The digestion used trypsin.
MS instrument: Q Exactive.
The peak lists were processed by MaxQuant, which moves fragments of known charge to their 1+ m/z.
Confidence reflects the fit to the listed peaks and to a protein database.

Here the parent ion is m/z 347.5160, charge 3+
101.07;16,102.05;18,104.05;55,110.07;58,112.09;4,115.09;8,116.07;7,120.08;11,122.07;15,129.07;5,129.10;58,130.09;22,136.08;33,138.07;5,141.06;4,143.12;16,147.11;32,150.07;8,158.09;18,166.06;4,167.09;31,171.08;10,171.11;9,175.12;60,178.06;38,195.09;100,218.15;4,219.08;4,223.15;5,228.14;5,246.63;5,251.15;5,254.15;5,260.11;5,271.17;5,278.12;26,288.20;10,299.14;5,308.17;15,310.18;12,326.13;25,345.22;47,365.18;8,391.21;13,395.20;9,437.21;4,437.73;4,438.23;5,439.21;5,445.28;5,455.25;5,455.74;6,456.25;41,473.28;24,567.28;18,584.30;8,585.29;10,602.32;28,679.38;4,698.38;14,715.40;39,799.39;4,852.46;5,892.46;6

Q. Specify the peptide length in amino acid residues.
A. The peptide is 9 residues long.

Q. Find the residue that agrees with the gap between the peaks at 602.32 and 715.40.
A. The two peaks differ by 113.08; this matches leucine or isoleucine (L/I), residue mass 113.08.

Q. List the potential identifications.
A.
  MGHIEQGIR: 0.99

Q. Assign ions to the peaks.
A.
101.07	imm. Q
102.05	imm. E
104.05	imm. M
110.07	imm. H
112.09	imm. R-NH3
143.12	internal-GI-CO
158.09	y1-NH3
167.09	internal-GH-CO
171.11	internal-GI
175.12	y1
195.09	internal-GH
223.15	internal-HI-CO
251.15	internal-HI
271.17	y2-NH3
288.20	y2
308.17	internal-GHI
326.13	b3
345.22	y3
437.21	internal-GHIE
439.21	b4
456.25	y4-NH3
473.28	y4
585.29	y5-NH3
602.32	y5
698.38	y6-NH3
715.40	y6
852.46	y7
892.46	y8-NH3

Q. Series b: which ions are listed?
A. b3 and b4.

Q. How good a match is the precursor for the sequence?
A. By calculation the m/z is 347.5150, which means an error of +2.8 ppm.

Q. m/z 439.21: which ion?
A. Identity of m/z 439.21: b4 - the first 4 residues (MGHI), charge 1+.